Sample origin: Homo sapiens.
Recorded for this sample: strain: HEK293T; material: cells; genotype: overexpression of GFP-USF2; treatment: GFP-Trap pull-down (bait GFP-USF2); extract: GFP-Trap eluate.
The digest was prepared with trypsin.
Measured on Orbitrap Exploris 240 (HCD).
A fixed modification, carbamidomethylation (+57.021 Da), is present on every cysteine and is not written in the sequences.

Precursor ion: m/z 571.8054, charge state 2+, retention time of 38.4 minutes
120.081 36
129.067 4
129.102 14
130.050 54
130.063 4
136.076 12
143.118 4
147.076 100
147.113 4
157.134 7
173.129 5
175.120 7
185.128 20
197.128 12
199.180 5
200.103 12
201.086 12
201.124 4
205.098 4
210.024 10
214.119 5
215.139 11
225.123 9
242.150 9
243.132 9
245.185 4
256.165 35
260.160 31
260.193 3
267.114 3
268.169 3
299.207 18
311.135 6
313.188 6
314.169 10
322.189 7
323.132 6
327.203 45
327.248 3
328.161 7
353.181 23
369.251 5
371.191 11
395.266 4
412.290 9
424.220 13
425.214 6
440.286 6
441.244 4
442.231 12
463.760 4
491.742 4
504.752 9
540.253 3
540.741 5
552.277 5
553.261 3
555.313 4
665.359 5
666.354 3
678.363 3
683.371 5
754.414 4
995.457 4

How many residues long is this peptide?
A total of 10 residues.

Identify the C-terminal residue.
It is glutamine (Q).

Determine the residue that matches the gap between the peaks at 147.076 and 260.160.
The peaks are 113.084 apart, matching leucine or isoleucine (L/I) with residue mass 113.084.

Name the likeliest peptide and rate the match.
ELQAQIAELQ, 0.99

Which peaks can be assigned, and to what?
[(129.067, "y1-H2O"), (130.050, "y1-NH3"), (147.076, "y1"), (157.134, "int(IA-CO)"), (185.128, "int(IA)"), (200.103, "int(QA)"), (201.086, "int(AE)"), (215.139, "a2"), (225.123, "b2-H2O"), (242.150, "y2-H2O"), (243.132, "b2"), (260.160, "y2"), (313.188, "int(LQA)"), (314.169, "int(IAE)"), (328.161, "int(QAQ)"), (353.181, "b3-H2O"), (371.191, "b3"), (424.220, "b4-H2O"), (441.244, "int(LQAQ)"), (442.231, "b4"), (552.277, "b5-H2O"), (553.261, "b5-NH3"), (555.313, "y5-H2O"), (665.359, "b6-H2O"), (666.354, "b6-NH3"), (683.371, "b6"), (754.414, "b7")]

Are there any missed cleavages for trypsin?
None.

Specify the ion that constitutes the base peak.
m/z 147.076 = y1; the last residue (Q), charge 1+.